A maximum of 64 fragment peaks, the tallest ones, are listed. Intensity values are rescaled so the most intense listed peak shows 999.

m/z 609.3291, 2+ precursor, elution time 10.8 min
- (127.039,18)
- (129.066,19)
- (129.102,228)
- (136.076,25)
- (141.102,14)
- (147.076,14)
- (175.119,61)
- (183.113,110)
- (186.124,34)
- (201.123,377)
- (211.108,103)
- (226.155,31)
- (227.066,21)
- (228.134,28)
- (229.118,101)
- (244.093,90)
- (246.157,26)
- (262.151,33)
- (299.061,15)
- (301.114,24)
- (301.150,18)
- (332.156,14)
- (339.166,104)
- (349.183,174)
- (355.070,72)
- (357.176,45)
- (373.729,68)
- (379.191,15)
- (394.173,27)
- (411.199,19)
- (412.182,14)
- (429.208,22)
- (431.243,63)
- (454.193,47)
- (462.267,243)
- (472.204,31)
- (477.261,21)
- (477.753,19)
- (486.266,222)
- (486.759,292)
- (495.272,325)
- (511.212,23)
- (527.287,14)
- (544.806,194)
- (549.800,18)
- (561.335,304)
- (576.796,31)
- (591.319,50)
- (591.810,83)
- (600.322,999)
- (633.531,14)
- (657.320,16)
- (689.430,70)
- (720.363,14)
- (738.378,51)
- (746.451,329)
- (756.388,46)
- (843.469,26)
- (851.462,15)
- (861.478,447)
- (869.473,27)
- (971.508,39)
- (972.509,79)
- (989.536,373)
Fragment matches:
175.119 y1
262.151 y2
349.183 y3
462.267 y4
561.335 y5
689.430 y6
746.451 y7
373.729 y7++
861.478 y8
431.243 y8++
989.536 y9
495.272 y9++
544.806 y10++
229.118 b2
357.176 b3
472.204 b4
657.320 b6
756.388 b7
869.473 b8
332.156 y3-NH3
843.469 y8-H2O
972.509 y9-NH3
486.266 y9-H2O++
486.759 y9-NH3++
211.108 b2-H2O
339.166 b3-H2O
454.193 b4-H2O
511.212 b5-H2O
738.378 b7-H2O
851.462 b8-H2O
201.123 a2
600.322 p-H2O++
186.124 internal-GK
228.134 internal-VQ
244.093 internal-QD
301.114 internal-QDG
301.150 internal-DGK
429.208 internal-QDGK
Leading candidate: EVQDGKVISSR (prob. 99%)
PTMs: none
Protein match: Keratin, type I cytoskeletal 17 (KRT17, Q04695)
Organism: Homo sapiens
Order taken from the database: none

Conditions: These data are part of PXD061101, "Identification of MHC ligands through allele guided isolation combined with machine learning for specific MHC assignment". Taxon: Homo sapiens. Recorded for this sample: strain: LP-1; material: cell line MHC class I immunopeptides; extract: 50% acetonitrile C18 elution. No protease digestion was performed before the peptides were measured. How were the spectra acquired? On Q Exactive, using HCD.